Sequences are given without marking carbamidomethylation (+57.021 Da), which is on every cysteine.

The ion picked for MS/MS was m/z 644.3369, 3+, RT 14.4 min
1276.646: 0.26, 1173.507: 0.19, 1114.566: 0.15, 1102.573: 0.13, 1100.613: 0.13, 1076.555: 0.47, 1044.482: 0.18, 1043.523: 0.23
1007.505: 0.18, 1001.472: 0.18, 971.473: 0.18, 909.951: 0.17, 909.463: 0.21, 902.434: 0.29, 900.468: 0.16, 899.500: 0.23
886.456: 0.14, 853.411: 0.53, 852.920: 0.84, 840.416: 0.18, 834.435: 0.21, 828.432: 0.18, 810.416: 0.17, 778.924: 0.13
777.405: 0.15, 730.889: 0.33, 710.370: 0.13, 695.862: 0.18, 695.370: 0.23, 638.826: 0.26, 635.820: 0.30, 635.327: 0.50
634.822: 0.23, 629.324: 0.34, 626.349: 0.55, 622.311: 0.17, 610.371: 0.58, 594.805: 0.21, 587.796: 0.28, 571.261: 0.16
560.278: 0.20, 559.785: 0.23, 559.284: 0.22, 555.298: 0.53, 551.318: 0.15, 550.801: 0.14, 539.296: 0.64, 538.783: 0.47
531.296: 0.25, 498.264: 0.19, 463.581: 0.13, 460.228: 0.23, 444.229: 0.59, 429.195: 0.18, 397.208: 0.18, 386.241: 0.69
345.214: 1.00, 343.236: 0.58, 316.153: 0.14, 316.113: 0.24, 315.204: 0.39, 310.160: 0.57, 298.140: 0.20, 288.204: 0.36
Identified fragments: 315.204 y3 +PAK; 1076.555 y11; 538.783 y11(2+); 1276.646 y13 +AE; 638.826 y13(2+); 695.370 y14(2+) +I; 730.889 y15(2+) +A; 852.920 y17(2+) +DE; 909.463 y18(2+) +I; 777.405 y7-NH3; 834.435 y8-NH3; 900.468 y18-H2O(2+); 298.140 internal-AEP; 316.113 internal-DEA
Possible sequences:
1. IIDEAIAEPAGGAHRDPAK, very likely
Mods: none
Theoretical neutral mass: 1929.9908 Da
Precursor error: -1.0 ppm
Explained intensity: 23%
Source protein: Acetyl-coenzyme A carboxylase carboxyl transferase subunit alpha (accA, Q1D555)
Location: 263-281
Species: Myxococcus xanthus

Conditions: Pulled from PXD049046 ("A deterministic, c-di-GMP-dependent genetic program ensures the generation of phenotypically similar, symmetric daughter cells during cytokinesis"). The sample analysed here came from Myxococcus xanthus. Protease: trypsin. Tandem mass spectra were obtained on Orbitrap Exploris 480 by means of HCD fragmentation.